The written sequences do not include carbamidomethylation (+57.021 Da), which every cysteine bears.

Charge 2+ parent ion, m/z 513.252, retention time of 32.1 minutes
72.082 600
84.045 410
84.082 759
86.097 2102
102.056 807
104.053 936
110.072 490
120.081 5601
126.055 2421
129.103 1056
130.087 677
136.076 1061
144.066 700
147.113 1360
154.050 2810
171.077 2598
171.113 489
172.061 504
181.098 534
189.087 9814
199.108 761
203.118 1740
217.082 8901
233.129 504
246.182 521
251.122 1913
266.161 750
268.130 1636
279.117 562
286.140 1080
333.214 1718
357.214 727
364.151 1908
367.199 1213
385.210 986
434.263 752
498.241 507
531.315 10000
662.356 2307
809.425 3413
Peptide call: SEFMPTSVK
How sure: near certain
Modified residues: none | Molecular formula: C45H72N10O15S | Matched intensity: 78% | Measured neutral mass: 1024.489 Da
Assigned peaks: y5 531.32, a2 189.09, b2 217.08, Imm-F 120.08, y7 809.43, y6 662.36, int(FM-CO) 251.12, b3 364.15, y3 333.21, int(PTS-H2O) 268.13, y1 147.11, int(PTS) 286.14, y1-H2O 129.10, int(PTSV) 385.21, Imm-M 104.05, Imm-E 102.06, int(PT) 199.11, Imm-K-NH3 84.08, y4 434.26, y5^2+ 266.16, y1-NH3 130.09, Imm-V 72.08, int(FM) 279.12, int(PT-H2O) 181.10, y2 246.18, int(PT-CO) 171.11, Imm-E-H2O 84.05

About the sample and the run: The sample analysed here came from Fusarium graminearum. For digestion, trypsin was used. The data come from Q Exactive.